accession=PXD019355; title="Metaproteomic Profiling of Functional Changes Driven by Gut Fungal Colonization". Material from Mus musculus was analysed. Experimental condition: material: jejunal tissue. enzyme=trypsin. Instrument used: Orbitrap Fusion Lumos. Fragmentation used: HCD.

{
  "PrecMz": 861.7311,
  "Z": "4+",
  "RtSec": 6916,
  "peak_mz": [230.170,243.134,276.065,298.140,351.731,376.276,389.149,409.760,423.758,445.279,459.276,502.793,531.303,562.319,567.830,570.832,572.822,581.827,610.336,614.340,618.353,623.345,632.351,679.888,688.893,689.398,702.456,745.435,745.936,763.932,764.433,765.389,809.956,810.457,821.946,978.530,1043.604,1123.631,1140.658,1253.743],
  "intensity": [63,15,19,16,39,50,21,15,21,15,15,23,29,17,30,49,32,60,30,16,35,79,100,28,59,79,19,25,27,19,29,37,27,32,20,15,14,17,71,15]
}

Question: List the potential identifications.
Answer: {"[TMT6plex]-K[TMT6plex]DGSASGTTLLEALDC[Carbamidomethyl]ILPPTRPTDK[TMT6plex]": "99%"}

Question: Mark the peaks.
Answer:
| m/z | ion |
|---|---|
| 376.276 | y(1) |
| 689.398 | y(4) |
| 1043.604 | y(7) |
| 1140.658 | y(8) |
| 570.832 | y(8)++ |
| 1253.743 | y(9) |
| 763.932 | y(11)++ |
| 702.456 | b(2) |
| 351.731 | b(2)++ |
| 423.758 | b(4)++ |
| 459.276 | b(5)++ |
| 502.793 | b(6)++ |
| 531.303 | b(7)++ |
| 581.827 | b(8)++ |
| 632.351 | b(9)++ |
| 688.893 | b(10)++ |
| 745.435 | b(11)++ |
| 809.956 | b(12)++ |
| 1123.631 | y(8)-NH3 |
| 562.319 | y(8)-NH3++ |
| 572.822 | b(8)-H2O++ |
| 623.345 | b(9)-H2O++ |
| 679.888 | b(10)-H2O++ |
| 243.134 | int LE |
| 276.065 | int DC[Carbamidomethyl] |
| 389.149 | int LDC[Carbamidomethyl] |
| 230.170 | intact tag |
| 745.936 | b(11)++ 13C |
| 764.433 | y(11)++ 13C |
| 810.457 | b(12)++ 13C |